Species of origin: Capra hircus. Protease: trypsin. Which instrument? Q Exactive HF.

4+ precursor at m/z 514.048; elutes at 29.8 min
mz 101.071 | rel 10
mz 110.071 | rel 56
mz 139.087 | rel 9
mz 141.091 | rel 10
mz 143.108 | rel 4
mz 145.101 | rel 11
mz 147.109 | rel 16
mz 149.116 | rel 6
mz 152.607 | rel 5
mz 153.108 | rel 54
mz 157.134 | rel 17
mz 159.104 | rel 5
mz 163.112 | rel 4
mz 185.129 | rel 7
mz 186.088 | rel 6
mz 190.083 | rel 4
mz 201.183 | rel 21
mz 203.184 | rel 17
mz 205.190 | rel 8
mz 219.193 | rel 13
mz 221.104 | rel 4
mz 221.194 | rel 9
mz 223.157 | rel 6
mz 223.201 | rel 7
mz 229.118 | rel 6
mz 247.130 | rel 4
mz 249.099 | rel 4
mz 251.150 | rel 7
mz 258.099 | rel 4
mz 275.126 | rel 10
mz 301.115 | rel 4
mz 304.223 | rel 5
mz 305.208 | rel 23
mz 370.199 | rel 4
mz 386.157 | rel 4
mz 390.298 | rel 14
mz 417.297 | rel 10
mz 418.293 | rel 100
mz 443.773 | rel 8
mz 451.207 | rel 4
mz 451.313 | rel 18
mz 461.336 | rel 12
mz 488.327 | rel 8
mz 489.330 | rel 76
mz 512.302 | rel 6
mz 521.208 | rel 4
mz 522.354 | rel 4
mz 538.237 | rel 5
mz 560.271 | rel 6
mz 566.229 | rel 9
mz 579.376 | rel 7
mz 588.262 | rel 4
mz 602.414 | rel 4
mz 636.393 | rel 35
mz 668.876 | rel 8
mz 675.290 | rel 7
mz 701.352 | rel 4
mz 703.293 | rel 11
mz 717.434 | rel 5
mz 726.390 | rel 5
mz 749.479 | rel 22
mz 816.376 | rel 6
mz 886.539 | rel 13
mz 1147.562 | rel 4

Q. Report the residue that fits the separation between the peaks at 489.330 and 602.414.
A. The match is leucine or isoleucine (L/I): gap 113.084, residue mass 113.084.

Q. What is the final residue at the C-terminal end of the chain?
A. Lysine (K)

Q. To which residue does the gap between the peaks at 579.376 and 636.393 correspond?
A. They sit 57.017 apart, and that matches glycine (G) (residue mass 57.021).

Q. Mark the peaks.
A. b1 = 418.293, b2 = 489.330, imm. H = 110.071, y4 = 636.393, y5 = 749.479, y1 = 451.313, AI-CO internal = 157.134, a1 = 390.298, y6 = 886.539, a2 = 461.336, imm. Q = 101.071, HH internal = 275.126, y10^2 = 668.876, y6^2 = 443.773, y3 = 579.376, AI internal = 185.129, HL internal = 251.150, ID internal = 229.118, GQ internal = 186.088, y7^2 = 512.302, y11^2 = 726.390, b4 = 717.434, b3 = 602.414, DGQ internal = 301.115, HH-CO internal = 247.130, y2 = 522.354

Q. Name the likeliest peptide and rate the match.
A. {"[+304.2054]-LAIDGQQHHLGGAK[+304.2054]": "99%"}

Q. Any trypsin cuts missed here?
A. Zero missed sites.

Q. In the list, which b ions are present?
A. b1, b2, b3 and b4.

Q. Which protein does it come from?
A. Fibrinogen gamma chain (A0A8C2XWS3), residues 437 to 450; number of other genes with the same peptide: 1.

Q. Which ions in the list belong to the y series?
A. y1, y2, y3, y4, y5, y6, y7, y10 and y11.